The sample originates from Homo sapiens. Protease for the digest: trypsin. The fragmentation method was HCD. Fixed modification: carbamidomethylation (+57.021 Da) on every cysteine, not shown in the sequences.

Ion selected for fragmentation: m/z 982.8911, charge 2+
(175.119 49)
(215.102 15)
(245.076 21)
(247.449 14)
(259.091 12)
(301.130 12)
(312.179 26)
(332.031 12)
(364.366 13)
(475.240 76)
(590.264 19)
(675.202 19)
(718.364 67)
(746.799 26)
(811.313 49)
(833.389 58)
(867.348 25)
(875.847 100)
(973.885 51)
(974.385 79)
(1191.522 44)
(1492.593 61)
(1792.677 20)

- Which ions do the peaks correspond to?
  175.12	y1
312.18	y2
475.24	y3
590.26	y4
718.36	y5
833.39	y6
1492.59	y12
746.80	y12 2+
811.31	y13 2+
875.85	y14 2+
215.10	b2
973.89	precursor-H2O 2+
974.39	precursor-NH3 2+
245.08	internal DE
259.09	internal EE
301.13	internal YH

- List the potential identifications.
  VDEEGDENEDDKDYHR
Estimated probability: 99%

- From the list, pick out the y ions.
  y1, y2, y3, y4, y5, y6, y12, y13 and y14.

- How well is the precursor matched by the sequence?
  The deviation from the calculated m/z of 982.8907 is +0.4 ppm.

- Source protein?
  Polycomb group RING finger protein 5 (PCGF5, Q86SE9), residues 119 to 134.

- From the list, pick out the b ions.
  b2.